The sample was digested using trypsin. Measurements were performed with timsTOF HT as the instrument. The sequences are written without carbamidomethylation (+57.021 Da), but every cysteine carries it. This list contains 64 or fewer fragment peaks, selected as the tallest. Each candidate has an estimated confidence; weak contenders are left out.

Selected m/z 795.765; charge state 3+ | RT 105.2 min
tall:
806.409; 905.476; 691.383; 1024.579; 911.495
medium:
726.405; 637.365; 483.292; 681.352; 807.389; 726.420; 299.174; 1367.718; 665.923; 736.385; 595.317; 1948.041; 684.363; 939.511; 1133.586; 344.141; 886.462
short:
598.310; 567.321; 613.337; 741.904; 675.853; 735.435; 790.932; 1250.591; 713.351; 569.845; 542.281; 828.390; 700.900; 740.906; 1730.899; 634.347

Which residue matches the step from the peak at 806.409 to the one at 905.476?
It works out to 99.067, which fits valine (V) (residue mass 99.068).

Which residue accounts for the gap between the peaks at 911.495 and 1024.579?
The gap is 113.084, which matches leucine or isoleucine (L/I), residue mass 113.084.

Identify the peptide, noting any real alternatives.
1) LGQLATAAGQLLDDLVDGTIAAMK [99%]

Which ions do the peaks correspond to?
299.174 → b3
483.292 → b5
567.321 → b6-NH3
637.365 → b7-H2O
681.352 → y13++
691.383 → y7
726.420 → b8
806.409 → y8
905.476 → y9
911.495 → b10
1024.579 → b11
1133.586 → y11
1367.718 → b14
1730.899 → y17
1948.041 → b20-H2O

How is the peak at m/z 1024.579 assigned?
Ion: b11. m/z: 1024.579. Corresponds to the first 11 residues (LGQLATAAGQL), charge 1+.